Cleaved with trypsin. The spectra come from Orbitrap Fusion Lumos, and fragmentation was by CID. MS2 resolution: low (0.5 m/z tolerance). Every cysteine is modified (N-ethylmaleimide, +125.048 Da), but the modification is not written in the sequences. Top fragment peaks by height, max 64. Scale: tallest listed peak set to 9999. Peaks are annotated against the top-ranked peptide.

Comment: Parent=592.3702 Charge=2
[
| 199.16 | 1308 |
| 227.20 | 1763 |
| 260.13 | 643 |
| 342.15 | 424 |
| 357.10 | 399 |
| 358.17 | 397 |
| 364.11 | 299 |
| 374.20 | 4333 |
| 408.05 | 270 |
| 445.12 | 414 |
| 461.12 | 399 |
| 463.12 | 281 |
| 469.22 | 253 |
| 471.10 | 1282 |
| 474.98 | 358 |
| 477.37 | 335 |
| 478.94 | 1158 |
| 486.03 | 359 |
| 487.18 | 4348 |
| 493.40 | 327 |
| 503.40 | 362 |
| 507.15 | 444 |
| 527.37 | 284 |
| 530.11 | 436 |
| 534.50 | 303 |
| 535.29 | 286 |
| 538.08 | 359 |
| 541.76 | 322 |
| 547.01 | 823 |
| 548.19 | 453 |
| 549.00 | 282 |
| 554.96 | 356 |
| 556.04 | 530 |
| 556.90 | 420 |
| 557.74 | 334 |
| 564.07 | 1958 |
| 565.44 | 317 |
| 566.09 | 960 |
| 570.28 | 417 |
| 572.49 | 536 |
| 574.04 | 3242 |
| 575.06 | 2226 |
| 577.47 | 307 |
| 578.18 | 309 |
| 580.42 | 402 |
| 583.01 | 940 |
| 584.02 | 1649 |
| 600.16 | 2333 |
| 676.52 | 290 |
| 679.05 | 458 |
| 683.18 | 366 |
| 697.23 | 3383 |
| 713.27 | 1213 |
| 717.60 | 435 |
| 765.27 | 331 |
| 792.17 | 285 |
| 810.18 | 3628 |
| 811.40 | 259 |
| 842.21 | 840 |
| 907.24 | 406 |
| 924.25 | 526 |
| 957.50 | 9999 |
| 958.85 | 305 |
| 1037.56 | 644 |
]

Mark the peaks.
y8 at 957.50, y4 at 487.18, y3 at 374.20, b7 at 810.18, b6 at 697.23, y5 at 600.16, b2 at 227.20, a2 at 199.16, b4 at 471.10, y6 at 713.27, y8++ at 478.94, b5-H2O at 566.09, p-H2O++ at 583.01, y7 at 842.21, b9 at 1037.56, y2 at 260.13, b8 at 924.25, b3 at 342.15, y4-H2O at 469.22

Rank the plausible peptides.
LIDELLLNLK [near certain, 99%]

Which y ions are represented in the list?
y2, y3, y4, y5, y6, y7 and y8.